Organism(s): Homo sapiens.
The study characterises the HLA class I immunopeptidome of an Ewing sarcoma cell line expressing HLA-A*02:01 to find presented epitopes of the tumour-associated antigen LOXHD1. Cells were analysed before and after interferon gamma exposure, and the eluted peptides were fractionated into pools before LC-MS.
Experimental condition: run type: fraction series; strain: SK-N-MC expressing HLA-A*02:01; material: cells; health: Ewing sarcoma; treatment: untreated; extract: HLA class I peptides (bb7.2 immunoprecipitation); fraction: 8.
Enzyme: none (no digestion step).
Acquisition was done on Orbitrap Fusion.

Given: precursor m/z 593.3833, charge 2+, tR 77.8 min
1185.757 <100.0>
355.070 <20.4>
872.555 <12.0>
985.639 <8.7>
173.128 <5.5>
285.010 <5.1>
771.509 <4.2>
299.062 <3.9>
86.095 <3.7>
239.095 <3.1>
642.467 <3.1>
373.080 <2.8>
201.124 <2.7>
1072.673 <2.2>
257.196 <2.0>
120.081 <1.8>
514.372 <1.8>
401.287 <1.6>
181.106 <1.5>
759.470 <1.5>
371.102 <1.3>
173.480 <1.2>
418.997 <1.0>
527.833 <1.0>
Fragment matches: 86.095 immonium L/I | 173.128 a2 | 201.124 b2 | 401.287 y3 | 514.372 y4 | 527.833 b9 2+ | 642.467 y5 | 771.509 y6 | 872.555 y7 | 985.639 y8 | 1185.757 prec
Sequence: SLLTEKLLRL
Certainty: 99%
Formula: C54H100N14O15 | Error: +2.3 ppm | Intensity explained: 75% | From protein: E3 ubiquitin-protein ligase HUWE1 (HUWE1, Q7Z6Z7) | Location: 3447-3456 | Organism: Homo sapiens | Neutral mass: 1184.752 Da